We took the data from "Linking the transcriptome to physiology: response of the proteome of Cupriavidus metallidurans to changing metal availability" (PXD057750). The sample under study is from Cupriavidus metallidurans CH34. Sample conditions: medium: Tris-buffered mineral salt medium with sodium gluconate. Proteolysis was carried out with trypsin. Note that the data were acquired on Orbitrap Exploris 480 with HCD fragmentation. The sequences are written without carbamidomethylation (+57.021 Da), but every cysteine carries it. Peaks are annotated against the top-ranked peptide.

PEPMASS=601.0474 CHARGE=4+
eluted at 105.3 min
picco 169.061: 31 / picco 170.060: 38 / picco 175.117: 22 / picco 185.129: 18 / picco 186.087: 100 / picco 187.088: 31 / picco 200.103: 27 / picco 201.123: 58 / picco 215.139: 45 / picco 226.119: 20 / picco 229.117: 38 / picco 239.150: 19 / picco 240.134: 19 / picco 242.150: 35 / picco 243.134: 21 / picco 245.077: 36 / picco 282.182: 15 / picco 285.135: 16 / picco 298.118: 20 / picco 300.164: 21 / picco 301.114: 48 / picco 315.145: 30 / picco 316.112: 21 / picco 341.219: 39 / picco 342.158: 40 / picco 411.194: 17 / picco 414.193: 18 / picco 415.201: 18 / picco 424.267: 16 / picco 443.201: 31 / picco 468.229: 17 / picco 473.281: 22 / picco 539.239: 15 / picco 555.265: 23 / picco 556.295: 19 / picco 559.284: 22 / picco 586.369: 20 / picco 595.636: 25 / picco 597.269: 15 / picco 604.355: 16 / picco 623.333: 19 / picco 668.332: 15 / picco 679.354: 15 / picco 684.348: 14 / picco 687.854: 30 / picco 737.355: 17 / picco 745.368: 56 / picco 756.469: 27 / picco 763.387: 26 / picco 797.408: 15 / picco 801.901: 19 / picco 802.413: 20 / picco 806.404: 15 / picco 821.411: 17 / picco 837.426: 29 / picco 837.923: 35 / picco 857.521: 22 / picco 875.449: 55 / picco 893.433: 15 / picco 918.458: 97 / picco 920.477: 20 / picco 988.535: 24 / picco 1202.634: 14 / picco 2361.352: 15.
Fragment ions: {"169.061": "b2-NH3+", "186.087": "b2+", "301.114": "b3+", "342.158": "y2+", "414.193": "b4+", "415.201": "internal DLW", "443.201": "y3+", "556.295": "y4+", "623.333": "y10++", "684.348": "y5+", "687.854": "y11++", "745.368": "y12++", "763.387": "internal PHQITW", "801.901": "y13++", "821.411": "y6+", "837.426": "y14++", "837.923": "y14++ isotope", "918.458": "y7+"}
Best hit: NADLWQALDEAQKPHQITWH
Probability: 99%
Other candidates: n/a
PTMs: none
Elemental formula: C108H157N31O32
Monoisotopic mass: 2400.1611 Da
Error: -0.2 ppm
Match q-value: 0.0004
Organism: Cupriavidus metallidurans
Order taken from the database: N1-A2, W5-Q6, A11-K13, W19-H20